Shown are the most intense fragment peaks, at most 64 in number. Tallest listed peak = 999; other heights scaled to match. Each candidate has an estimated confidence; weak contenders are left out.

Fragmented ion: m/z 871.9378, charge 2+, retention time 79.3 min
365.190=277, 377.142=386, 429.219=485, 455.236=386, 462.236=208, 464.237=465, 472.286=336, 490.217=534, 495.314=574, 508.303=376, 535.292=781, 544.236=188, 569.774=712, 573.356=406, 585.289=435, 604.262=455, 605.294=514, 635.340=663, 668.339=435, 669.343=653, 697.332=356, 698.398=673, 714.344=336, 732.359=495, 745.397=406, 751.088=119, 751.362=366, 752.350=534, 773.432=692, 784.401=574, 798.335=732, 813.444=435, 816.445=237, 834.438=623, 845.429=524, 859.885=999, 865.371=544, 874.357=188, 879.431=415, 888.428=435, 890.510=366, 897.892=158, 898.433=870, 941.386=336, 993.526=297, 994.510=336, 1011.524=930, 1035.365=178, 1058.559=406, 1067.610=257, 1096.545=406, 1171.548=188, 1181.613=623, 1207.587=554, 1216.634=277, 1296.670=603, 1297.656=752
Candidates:
1. ELGFDGLIFTDGLAM[+15.9949]K - 90%
Modified residues: oxidation on M15
Chemical formula: C79H123N17O25S
Monoisotopic mass: 1741.8597 Da
Error: +0.8 ppm
Explained intensity: 29%
Source protein: beta-N-acetylhexosaminidase (SAMN05444388_102381, A0A1M5J4G6)
Location: 295-310
Annotated peaks:
y3	365.190
b4-H2O	429.219
y5	535.292
b5-H2O	544.236
b7-H2O	714.344
b7	732.359
y7	751.362
y8-CH4SO	834.438
b8	845.429
y8	898.433
y9-H2O	993.526
y9-NH3	994.510
y9	1011.524
y11	1181.613
y12	1296.670

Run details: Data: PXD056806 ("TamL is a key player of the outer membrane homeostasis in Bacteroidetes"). The biological source of the sample is Flavobacterium johnsoniae. Enzymatic digestion was performed using trypsin. Mass spectrometer used: timsTOF Pro.